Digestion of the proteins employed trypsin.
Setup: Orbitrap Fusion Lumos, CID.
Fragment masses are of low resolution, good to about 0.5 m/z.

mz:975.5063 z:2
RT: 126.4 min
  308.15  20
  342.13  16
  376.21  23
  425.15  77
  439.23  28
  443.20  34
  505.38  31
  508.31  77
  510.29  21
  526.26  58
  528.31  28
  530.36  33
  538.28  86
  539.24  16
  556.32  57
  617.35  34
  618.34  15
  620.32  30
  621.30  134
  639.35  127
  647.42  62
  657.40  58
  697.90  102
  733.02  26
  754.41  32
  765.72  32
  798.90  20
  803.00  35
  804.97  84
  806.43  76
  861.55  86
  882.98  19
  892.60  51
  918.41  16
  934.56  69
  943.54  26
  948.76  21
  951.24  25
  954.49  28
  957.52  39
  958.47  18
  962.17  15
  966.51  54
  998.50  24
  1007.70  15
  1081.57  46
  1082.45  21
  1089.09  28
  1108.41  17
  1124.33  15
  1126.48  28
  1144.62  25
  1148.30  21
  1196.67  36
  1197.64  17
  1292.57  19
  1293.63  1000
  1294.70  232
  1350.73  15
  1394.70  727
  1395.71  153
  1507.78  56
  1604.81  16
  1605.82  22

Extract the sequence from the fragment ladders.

The precursor appears at m/z 975.5063 with charge 2+; its neutral mass is 1948.998 Da.

The y-ion series, read from the C-terminus, with a start of 19.018 (water plus a proton):
y1 376.21: +357.19 = K(+229.16)
y2 505.38: +129.17 = E
y3 620.32: +114.94 = D
y4 806.43: +186.11 = W
y5 934.56: +128.13 = Q
y6 1081.57: +147.01 = F
y7 1196.67: +115.10 = D
y8 1293.63: +96.96 = P
y9 1394.70: +101.07 = T
y10 1507.78: +113.08 = L/I
Step from the final y ion to the whole peptide (MH+): 442.23 = residues left unassigned

b series | from N-terminus | start H+ (1.007):
b(n) 443.20: +442.19 = residues left unassigned
b(n) 556.32: +113.12 = L/I
b(n) 657.40: +101.08 = T
b(n) 754.41: +97.01 = P
b(n) 1144.62: +390.21 = residues left unassigned

Together the steps give [gap 442.19]LTPDFQWDEK(+229.16), with each open stretch written as its mass. Leu and Ile weigh the same, so both are written L.

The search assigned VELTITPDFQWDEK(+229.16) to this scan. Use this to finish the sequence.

- VELT: calculated 442.243, observed 442.19
Calculated mass 1948.998 Da; observed 1948.998 Da.

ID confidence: 99%
Annotated peaks: y1 376.21 | b4-H2O 425.15 | b4 443.20 | y2 505.38 | a5 528.31 | b5-H2O 538.28 | b5-H2O 13C 539.24 | b5 556.32 | y3 620.32 | b6-H2O 639.35 | y8(2+) 647.42 | b6 657.40 | y9(2+) 697.90 | b7 754.41 | y11(2+) 804.97 | y4 806.43 | y12(2+) 861.55 | y5 934.56 | parent-H2O(2+) 966.51 | b9-H2O 998.50 | y6 1081.57 | y6 13C 1082.45 | b10 1144.62 | y7 1196.67 | y7 13C 1197.64 | y8 1293.63 | y8 13C 1294.70 | y9 1394.70 | y9 13C 1395.71 | y10 1507.78